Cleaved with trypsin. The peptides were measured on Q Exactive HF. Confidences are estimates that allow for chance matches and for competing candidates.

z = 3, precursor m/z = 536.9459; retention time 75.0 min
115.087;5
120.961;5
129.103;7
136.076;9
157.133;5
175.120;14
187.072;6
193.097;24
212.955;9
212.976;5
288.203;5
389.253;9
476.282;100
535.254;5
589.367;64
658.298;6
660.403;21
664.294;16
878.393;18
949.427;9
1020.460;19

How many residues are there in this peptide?
Its length is 15 residues.

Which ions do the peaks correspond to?
136.076 → immonium Y
175.120 → y1
187.072 → internal DA
193.097 → a2
288.203 → y2
389.253 → y3
476.282 → y4
535.254 → b5
589.367 → y5
660.403 → y6
664.294 → b6
878.393 → b8
949.427 → b9
1020.460 → b10

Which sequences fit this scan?
GYDKAEVDAALSTLR (almost certain)

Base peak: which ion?
The m/z 476.282 peak is y4, meaning the last 4 residues (STLR), charge 1+.

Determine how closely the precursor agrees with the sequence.
The error is +0.2 ppm relative to the theoretical m/z of 536.9458.

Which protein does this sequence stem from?
Cell division initiation protein (MLI01_26730, A0A4Y4B7L8, Microbacterium maritypicum), residues 56 to 70; the same sequence is also encoded elsewhere (other genes: 1).

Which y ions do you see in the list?
y1, y2, y3, y4, y5 and y6.